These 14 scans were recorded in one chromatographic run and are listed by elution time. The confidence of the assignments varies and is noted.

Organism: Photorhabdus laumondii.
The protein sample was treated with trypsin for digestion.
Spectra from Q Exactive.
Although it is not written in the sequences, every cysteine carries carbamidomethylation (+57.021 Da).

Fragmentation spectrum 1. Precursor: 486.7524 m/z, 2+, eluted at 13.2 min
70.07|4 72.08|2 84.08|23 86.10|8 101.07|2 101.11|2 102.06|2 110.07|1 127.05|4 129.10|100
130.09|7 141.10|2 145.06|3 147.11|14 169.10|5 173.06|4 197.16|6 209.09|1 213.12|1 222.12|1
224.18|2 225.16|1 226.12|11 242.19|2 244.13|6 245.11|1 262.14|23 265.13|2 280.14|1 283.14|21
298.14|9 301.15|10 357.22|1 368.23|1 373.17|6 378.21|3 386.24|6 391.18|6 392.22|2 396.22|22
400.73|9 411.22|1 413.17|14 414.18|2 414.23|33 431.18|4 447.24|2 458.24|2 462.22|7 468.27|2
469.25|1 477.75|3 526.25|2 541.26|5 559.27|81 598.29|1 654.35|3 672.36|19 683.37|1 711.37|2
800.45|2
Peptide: unassigned

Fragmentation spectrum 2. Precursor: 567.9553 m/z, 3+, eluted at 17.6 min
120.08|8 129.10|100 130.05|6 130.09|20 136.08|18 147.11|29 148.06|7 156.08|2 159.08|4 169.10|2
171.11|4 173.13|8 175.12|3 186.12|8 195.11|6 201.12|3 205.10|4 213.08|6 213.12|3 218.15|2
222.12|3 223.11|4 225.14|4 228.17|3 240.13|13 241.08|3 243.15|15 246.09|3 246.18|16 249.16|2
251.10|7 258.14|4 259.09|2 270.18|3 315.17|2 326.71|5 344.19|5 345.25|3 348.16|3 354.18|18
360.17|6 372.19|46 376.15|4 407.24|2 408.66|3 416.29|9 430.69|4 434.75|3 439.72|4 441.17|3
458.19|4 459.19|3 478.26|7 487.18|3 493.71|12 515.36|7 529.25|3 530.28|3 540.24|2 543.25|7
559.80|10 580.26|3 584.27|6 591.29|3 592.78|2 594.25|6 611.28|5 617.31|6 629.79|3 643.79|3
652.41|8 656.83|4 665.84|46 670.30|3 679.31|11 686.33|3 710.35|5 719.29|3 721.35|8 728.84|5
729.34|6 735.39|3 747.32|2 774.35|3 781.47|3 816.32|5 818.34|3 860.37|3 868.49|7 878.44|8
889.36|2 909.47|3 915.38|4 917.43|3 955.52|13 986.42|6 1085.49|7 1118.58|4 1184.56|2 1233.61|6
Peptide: not identified

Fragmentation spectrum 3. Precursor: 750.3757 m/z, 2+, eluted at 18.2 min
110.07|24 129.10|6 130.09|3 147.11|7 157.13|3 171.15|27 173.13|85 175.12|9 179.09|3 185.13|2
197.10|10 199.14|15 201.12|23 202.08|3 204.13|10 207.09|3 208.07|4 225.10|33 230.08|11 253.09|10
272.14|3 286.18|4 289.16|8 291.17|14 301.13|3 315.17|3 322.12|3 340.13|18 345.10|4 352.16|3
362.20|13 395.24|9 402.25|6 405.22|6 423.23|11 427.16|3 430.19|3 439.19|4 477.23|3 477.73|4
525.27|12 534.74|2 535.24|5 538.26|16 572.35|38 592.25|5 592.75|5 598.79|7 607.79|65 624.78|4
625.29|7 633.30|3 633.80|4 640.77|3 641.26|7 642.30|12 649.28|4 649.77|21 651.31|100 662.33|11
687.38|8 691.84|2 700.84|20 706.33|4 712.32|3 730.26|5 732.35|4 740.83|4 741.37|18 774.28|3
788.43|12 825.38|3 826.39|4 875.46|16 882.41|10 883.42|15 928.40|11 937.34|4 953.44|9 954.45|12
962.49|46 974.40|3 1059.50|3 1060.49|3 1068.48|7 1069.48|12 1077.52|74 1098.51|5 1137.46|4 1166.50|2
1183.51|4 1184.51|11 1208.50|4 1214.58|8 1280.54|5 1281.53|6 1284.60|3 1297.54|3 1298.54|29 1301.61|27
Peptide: no reliable match

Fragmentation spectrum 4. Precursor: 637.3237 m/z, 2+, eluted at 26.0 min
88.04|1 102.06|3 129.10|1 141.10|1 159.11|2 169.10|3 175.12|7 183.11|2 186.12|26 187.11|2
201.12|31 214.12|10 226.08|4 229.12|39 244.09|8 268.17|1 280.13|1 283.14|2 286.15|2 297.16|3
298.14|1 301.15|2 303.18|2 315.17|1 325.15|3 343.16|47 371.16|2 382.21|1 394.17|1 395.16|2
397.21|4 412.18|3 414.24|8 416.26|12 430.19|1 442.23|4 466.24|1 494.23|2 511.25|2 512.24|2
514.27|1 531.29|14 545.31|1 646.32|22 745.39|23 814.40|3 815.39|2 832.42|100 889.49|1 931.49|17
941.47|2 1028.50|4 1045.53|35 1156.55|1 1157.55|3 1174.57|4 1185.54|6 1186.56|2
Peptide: unassigned

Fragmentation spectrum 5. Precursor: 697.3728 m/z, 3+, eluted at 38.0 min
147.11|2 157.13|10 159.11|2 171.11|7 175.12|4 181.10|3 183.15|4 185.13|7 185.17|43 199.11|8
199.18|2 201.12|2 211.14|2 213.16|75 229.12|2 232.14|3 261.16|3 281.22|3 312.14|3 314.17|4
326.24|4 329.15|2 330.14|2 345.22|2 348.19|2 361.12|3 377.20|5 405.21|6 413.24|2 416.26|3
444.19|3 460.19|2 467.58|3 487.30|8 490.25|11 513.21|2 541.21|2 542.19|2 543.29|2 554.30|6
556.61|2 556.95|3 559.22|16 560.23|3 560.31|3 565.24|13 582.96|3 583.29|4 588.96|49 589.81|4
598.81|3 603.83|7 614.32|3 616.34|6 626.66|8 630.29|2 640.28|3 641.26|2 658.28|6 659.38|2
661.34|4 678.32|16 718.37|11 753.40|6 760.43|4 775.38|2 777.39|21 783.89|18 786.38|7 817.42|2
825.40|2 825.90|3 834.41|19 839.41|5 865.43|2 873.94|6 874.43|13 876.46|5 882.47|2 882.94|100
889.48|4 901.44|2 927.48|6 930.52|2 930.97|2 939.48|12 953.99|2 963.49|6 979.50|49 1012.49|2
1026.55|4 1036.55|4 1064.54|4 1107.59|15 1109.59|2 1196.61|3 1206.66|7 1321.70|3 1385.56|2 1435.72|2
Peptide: unidentified

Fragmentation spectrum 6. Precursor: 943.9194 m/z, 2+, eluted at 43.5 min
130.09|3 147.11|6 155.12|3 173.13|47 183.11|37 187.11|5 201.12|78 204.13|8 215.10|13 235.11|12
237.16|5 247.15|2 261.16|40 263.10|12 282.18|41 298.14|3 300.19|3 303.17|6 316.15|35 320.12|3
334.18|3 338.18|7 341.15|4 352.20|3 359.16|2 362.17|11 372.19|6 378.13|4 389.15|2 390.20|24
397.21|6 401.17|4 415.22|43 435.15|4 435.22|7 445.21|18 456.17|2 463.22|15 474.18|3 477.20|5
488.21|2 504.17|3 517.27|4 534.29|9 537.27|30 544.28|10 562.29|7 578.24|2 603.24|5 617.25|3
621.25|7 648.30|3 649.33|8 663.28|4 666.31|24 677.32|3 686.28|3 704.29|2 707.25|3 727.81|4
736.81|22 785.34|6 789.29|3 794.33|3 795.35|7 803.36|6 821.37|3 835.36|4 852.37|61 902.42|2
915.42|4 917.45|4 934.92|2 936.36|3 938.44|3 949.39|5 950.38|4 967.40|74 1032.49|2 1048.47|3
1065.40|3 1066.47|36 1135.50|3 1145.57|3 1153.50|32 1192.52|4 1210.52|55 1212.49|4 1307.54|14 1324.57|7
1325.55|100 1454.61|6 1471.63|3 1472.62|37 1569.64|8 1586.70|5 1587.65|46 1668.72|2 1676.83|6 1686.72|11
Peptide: none found

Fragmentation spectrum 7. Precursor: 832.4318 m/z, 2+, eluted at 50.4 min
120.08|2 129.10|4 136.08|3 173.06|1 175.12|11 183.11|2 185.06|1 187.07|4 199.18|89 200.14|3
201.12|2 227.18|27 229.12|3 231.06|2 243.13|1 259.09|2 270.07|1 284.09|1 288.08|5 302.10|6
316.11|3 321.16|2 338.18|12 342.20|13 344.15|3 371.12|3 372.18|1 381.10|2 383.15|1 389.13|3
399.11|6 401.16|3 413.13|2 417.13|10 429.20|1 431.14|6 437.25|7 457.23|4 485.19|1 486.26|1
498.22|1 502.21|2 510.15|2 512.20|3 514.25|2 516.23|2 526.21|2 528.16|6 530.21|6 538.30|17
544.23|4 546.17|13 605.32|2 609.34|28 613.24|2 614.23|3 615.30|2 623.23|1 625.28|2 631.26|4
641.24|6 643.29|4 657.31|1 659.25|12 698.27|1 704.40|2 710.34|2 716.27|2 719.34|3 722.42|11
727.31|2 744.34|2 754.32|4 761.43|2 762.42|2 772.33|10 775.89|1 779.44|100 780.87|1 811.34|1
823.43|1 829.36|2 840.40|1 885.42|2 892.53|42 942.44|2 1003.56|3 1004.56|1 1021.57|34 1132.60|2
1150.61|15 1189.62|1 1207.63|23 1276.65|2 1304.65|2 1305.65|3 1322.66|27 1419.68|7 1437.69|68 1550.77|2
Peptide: no reliable match

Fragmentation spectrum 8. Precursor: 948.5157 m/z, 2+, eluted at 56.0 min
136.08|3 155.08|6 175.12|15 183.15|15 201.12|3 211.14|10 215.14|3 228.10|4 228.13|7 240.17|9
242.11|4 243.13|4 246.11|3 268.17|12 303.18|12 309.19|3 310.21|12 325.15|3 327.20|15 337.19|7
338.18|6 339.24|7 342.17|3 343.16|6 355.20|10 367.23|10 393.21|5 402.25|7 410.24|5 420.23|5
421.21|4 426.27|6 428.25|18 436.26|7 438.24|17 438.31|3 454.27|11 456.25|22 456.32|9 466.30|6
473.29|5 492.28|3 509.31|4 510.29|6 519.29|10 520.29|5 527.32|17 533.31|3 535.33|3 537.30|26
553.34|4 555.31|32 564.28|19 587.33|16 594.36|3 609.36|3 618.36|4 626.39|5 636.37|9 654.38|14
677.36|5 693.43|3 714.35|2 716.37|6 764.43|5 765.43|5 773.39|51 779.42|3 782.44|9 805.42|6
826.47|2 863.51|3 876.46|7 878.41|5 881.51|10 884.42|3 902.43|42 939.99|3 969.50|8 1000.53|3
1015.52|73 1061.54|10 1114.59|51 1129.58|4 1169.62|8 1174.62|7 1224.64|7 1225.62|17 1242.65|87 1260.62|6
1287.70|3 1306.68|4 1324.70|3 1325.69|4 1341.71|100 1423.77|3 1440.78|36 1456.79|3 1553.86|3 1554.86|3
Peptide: not identified
Part of the spectrum fits: LNNVTILEDGSADVPVLK/2 at m/z 949.02, with b2 228.13, b3 342.17, y4 456.32, y10 1000.53, y11 1129.58, y12 1242.65, y14 1456.79

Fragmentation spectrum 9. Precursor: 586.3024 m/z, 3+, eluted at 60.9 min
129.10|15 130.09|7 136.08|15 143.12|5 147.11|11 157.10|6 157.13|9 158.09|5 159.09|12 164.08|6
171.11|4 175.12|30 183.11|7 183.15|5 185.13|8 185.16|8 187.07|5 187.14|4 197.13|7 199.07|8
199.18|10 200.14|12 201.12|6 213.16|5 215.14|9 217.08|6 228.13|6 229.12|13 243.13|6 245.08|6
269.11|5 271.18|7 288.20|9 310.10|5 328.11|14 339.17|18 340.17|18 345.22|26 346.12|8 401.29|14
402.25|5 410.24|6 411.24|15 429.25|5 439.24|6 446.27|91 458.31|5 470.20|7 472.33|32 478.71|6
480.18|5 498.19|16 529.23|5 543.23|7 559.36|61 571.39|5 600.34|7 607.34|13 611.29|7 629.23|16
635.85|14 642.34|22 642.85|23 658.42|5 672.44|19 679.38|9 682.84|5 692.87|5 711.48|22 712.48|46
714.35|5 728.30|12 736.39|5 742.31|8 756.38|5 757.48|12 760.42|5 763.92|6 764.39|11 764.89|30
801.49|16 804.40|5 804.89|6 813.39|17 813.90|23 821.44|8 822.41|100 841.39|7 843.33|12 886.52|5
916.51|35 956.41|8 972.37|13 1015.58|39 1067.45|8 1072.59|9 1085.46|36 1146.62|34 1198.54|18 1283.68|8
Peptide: no confident match

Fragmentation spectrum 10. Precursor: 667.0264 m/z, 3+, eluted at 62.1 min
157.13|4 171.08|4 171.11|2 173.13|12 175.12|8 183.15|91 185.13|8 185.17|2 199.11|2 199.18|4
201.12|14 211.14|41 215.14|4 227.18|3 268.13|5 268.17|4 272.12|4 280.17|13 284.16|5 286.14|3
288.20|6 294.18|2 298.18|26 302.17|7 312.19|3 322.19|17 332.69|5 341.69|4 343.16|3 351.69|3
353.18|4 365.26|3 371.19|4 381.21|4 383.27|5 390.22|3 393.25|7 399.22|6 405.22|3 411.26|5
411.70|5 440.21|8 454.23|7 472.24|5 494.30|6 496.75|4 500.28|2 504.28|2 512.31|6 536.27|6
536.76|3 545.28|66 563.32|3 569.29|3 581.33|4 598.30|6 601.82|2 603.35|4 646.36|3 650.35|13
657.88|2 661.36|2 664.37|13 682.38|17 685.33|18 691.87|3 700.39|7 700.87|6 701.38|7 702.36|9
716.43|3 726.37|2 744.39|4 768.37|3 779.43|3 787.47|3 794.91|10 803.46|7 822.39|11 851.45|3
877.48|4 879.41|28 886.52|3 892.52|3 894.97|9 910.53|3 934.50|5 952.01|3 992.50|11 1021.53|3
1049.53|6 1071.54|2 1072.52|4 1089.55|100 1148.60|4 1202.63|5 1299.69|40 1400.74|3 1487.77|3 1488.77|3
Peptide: none found

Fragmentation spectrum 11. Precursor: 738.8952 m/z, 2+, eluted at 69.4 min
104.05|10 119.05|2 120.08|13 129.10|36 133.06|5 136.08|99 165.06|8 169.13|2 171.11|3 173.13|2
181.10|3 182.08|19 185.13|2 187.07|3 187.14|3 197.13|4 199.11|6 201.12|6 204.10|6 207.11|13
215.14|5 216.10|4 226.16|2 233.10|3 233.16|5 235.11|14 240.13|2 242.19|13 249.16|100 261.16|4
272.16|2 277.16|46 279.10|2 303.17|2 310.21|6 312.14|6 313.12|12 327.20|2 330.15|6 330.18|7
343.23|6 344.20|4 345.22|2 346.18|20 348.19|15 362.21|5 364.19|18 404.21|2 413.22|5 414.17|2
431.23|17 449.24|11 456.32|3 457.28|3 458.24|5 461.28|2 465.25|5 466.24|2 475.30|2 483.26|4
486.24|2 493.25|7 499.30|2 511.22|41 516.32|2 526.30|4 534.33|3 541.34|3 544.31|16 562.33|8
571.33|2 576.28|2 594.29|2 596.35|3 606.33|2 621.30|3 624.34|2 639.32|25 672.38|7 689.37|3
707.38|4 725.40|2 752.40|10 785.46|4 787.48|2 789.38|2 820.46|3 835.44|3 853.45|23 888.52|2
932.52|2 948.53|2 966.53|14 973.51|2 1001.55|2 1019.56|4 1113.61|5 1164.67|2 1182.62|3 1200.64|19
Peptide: unidentified

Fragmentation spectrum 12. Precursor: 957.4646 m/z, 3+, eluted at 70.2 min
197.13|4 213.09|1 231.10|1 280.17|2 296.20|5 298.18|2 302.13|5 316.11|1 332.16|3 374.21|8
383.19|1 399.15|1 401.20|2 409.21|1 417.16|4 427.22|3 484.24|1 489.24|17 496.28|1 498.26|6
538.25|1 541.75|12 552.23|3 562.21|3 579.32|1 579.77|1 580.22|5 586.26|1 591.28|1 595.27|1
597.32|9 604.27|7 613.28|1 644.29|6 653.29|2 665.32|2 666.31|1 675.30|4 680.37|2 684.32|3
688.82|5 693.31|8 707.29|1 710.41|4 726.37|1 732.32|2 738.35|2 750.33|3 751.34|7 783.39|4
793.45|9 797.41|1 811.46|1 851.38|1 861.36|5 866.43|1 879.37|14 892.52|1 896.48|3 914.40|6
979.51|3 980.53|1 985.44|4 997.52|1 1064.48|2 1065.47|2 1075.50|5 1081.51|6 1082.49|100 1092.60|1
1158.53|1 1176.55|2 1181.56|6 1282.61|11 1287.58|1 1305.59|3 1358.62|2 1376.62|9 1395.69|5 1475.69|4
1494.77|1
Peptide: not identified
Part of the spectrum fits: TAEDYLGEPVTEAVITVPAYFNDAQR/3 at m/z 957.14, with b3 302.13, y3 374.21, b4 417.16, y4 489.24, b5 580.22, b6 693.31, b7 750.33, b8 879.37, b10 1075.50, y9 1081.51, b11 1176.55, b12 1305.59, b13 1376.62, b14 1475.69

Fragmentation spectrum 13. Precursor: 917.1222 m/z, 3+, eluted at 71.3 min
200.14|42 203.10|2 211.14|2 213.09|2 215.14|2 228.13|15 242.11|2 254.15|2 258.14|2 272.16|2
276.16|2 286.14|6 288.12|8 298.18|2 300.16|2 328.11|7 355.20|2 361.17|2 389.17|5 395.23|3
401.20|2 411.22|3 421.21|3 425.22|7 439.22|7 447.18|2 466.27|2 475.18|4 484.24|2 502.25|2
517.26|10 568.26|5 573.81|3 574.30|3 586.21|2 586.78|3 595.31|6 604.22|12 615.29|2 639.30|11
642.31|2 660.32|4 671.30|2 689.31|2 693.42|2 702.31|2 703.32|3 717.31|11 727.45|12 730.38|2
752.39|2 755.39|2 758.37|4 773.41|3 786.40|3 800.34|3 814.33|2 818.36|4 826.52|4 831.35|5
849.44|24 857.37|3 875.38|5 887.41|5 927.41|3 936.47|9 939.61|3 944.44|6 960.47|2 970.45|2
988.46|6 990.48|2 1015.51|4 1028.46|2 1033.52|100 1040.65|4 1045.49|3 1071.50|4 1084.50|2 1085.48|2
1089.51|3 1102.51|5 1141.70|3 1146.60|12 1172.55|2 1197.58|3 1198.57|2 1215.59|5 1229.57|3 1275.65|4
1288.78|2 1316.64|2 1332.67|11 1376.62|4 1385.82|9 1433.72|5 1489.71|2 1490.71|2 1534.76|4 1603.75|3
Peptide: unidentified
Part of the spectrum fits: VADYPFTTLVPSLGVVR/2 at m/z 917.51, with b3 286.14, y7 727.45, y8 826.52, y9 939.61, y10 1040.65, y11 1141.70, y12 1288.78, y13 1385.82

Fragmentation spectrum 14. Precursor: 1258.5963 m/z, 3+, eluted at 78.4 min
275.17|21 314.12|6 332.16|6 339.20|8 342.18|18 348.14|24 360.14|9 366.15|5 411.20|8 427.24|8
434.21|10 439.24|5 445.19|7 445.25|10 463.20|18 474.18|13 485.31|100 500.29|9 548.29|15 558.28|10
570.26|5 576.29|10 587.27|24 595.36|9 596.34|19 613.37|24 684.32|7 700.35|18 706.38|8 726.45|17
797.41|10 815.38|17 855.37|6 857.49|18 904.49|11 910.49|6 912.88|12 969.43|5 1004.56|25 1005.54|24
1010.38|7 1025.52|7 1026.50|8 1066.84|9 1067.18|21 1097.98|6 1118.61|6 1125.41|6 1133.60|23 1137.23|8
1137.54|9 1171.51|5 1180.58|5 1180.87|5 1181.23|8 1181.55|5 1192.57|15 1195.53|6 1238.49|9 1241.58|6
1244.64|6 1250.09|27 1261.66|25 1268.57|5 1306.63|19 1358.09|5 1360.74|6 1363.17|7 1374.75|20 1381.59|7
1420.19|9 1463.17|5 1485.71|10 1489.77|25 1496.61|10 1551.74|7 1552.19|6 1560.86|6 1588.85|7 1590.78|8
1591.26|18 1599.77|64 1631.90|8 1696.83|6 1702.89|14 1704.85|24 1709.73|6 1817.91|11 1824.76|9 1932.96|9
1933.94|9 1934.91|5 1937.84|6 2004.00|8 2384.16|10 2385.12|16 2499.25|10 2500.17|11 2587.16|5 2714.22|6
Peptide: no confident match